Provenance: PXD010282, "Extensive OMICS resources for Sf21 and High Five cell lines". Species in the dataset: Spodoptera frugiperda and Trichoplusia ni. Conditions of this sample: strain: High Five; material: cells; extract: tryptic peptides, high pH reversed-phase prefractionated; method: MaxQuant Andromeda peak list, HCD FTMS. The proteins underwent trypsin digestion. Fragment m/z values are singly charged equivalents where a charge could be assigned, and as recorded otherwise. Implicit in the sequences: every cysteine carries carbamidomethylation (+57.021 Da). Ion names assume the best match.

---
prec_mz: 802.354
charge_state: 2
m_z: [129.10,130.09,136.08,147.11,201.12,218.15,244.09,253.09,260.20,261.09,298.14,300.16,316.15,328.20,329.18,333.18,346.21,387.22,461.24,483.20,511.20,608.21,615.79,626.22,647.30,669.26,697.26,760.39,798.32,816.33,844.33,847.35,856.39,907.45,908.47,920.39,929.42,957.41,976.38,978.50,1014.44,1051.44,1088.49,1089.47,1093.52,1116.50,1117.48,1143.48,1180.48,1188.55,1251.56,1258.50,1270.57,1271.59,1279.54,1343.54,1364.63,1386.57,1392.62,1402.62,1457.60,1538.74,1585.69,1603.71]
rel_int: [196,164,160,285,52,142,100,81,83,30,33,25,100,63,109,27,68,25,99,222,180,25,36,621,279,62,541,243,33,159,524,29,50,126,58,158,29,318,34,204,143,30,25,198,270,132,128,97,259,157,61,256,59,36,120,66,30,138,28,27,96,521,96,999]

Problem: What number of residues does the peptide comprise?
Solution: Peptide length = 14 residues.

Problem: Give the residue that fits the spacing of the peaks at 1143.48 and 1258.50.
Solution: Gap: 115.02 | Match: aspartate (D) | Residue mass: 115.03

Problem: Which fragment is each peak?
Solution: y1 +K (147.11), y2 +A (218.15), y3 +Q (346.21), y4 +D (461.24), y6 +GE (647.30), y7 +L (760.39), y8 +F (907.45), y9 +A (978.50), y10 +D (1093.52), y11++ +H (615.79), b4 (511.20), b5 +D (626.22), b6 +A (697.26), b7 +F (844.33), b8 +L (957.41), b9 +G (1014.44), b10 +E (1143.48), b11 +D (1258.50), b12 +Q (1386.57), b13 +A (1457.60), y1-H2O (129.10), y1-NH3 (130.09), y2-NH3 (201.12), y3-H2O (328.20), y3-NH3 (329.18), b5-H2O (608.21), a4 (483.20), a6 (669.26), a7 (816.33), a8 (929.42), p (1603.71), internal DQ (244.09), internal DH (253.09), internal LGE (300.16)

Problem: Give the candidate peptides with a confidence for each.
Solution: [-17.0265]-QFDHDAFLGEDQAK
Est. probability: 0.99